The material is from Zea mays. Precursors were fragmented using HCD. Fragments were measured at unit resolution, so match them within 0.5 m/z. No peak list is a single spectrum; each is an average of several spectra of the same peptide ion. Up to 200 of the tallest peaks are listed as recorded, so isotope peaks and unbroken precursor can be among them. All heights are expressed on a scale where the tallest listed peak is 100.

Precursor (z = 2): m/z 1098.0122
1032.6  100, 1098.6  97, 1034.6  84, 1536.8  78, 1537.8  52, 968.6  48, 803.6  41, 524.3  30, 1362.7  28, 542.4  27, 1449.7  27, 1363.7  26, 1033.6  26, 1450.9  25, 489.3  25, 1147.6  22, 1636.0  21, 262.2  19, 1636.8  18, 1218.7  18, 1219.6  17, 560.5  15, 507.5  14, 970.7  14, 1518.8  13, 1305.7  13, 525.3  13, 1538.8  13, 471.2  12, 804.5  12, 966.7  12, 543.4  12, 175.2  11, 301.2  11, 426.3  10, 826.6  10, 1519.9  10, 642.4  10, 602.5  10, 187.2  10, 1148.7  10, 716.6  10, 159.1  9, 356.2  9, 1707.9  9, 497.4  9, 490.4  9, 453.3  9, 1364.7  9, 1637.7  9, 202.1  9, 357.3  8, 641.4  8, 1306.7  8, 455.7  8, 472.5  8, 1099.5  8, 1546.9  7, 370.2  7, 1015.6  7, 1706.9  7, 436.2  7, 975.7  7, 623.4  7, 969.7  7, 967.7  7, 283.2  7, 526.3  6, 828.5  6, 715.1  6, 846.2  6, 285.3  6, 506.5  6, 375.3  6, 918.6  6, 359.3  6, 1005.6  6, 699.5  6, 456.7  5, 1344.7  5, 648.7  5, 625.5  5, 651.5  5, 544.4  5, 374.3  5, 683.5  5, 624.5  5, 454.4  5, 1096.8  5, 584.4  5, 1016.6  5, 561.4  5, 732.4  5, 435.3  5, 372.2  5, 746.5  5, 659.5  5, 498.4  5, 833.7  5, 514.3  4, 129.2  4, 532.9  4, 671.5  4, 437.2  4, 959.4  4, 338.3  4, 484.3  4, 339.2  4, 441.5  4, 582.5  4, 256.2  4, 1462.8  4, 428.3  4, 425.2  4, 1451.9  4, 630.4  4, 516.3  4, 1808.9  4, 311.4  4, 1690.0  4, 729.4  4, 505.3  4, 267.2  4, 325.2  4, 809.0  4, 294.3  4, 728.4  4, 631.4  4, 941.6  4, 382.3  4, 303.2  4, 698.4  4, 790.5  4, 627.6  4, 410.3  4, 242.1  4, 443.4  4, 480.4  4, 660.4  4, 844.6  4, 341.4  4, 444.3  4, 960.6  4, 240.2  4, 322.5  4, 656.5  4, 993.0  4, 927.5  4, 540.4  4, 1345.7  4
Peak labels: 175.2 y1, 262.2 y2, 375.3 y3, 602.5 y5, 716.6 y6, 803.6 y7, 918.6 y8, 975.7 y9, 1032.6 y10, 1147.6 y11, 1218.7 y12, 1305.7 y13, 1362.7 y14, 1449.7 y15, 1536.8 y16, 1636.0 y17, 187.2 b2, 301.2 b3, 560.5 b6, 659.5 b7, 746.5 b8, 699.5 y6-NH3, 1015.6 y10-NH3, 1344.7 y14-H2O, 1518.8 y16-H2O, 283.2 b3-H2O, 370.2 b4-H2O, 471.2 b5-H2O, 542.4 b6-H2O, 641.4 b7-H2O, 642.4 b7-NH3, 728.4 b8-H2O, 729.4 b8-NH3, 159.1 a2, 489.3 b5 or y4, 561.4 b6 isotope, 804.5 y7 isotope, 1016.6 y10-NH3 isotope, 1033.6 y10 isotope, 1148.7 y11 isotope, 1219.6 y12 isotope, 1306.7 y13 isotope, 1363.7 y14 isotope, 1450.9 y15 isotope, 1519.9 y16-H2O isotope, 1537.8 y16 isotope, 1636.8 y17 isotope
Ranking: {"SVNSTAVSSGSADGGDSNINISR": "very high, 99%"}
Modifications: none; Intensity explained: 50%; Bonds covered: 18 of 22